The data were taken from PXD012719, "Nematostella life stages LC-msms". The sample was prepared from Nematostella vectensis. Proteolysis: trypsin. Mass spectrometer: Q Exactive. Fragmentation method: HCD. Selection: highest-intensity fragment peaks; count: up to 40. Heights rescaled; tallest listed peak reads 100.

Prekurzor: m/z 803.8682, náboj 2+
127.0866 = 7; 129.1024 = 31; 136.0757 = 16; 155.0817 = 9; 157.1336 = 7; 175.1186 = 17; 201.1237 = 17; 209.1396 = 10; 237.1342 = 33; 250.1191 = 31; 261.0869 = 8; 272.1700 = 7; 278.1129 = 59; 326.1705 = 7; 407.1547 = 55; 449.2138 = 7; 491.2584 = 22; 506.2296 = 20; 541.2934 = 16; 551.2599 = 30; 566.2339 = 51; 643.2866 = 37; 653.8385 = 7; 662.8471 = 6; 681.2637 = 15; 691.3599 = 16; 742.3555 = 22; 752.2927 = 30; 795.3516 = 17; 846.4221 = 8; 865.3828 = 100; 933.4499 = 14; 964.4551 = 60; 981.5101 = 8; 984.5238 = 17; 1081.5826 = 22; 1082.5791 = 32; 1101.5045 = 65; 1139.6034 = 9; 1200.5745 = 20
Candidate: NYEVHVLADGC(+57.02)SSR
P(correct): 99%
Modifications: carbamidomethylation on C11
Molecular formula: C66H103N21O24S
Calculated monoisotopic mass: 1605.7206 Da
Error: +0.8 ppm
Share of listed intensity explained: 72%
Backbone bonds with an ion: 9 of 13
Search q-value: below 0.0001
Organism: Nematostella vectensis
Residues the ladder does not order: N1-Y2, G10-S13
Peak labels:
y1 175.12
y5 566.23
y6 681.26
y7 752.29
y8 865.38
y9 964.46
y10 1101.50
y10++ 551.26
y11 1200.57
b2 278.11
b3 407.15
b4 506.23
b5 643.29
b6 742.36
b2-NH3 261.09
a2 250.12
p-NH3++ 795.35
int VH-CO 209.14
int VH 237.13
imm Y 136.08